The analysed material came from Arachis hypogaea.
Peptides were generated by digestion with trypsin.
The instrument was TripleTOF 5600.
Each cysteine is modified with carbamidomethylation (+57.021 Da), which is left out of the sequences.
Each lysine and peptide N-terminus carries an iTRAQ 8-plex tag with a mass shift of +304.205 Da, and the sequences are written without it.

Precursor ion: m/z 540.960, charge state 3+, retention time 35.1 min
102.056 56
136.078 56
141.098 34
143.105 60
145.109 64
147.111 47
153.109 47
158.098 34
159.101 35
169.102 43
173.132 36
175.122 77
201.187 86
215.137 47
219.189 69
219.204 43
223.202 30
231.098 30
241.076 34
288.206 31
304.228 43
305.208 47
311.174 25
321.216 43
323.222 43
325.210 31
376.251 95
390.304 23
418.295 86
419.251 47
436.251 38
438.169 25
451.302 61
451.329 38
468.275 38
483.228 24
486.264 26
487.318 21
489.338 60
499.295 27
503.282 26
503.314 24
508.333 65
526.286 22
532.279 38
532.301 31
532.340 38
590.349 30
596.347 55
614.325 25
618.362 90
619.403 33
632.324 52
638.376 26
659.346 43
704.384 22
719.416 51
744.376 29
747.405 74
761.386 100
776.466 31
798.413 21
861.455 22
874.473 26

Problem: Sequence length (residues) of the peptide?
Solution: Residue count: 11.

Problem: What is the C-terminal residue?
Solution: Arginine (R).

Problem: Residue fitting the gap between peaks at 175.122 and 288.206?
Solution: Observed difference: 113.084. Matching residue: leucine or isoleucine (L/I). Residue mass: 113.084.

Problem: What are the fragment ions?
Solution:
  175.122 y1 +R
  288.206 y2 +L
  632.324 y5 +ENT
  761.386 y6 +E
  874.473 y7 +I
  418.295 b1 +L
  489.338 b2 +A
  747.405 b4 +EE
  486.264 y4-NH3
  614.325 y5-H2O
  390.304 a1
  102.056 immonium E

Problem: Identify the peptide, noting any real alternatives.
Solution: LAEEIEENTLR (99%)

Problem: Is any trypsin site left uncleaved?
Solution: None.